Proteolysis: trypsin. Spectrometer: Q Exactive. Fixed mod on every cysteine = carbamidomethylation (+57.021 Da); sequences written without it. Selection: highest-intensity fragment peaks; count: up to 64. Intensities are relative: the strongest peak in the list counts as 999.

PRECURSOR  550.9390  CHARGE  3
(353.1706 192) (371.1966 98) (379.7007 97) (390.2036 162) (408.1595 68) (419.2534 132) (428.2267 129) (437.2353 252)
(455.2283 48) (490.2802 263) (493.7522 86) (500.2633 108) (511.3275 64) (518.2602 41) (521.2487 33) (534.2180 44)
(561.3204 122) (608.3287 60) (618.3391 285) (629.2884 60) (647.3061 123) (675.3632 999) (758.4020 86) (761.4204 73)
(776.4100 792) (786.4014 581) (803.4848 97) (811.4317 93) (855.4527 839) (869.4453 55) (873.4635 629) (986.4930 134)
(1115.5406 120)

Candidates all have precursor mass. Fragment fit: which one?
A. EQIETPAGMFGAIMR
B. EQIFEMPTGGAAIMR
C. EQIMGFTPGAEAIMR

B; EQIFEMPTGGAAIMR. Matched b and y ion counts: 2 for A, 10 for B and 2 for C.

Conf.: near certain
Peak identities: 675.3632: y7, 855.4527: y9-H2O, 776.4100: y8, 873.4635: y9, 618.3391: y6, 490.2802: y4, 437.2353: y9 2+, 390.2036: IFE internal, 986.4930: y10-H2O, 428.2267: y9-H2O 2+, 647.3061: b5, 561.3204: y5, 1115.5406: y11-H2O, 371.1966: b3, 379.7007: y8-H2O 2+, 493.7522: y10-H2O 2+, 758.4020: y8-H2O, 408.1595: FEM internal, 629.2884: b5-H2O, 455.2283: PTGGAA internal, 518.2602: b4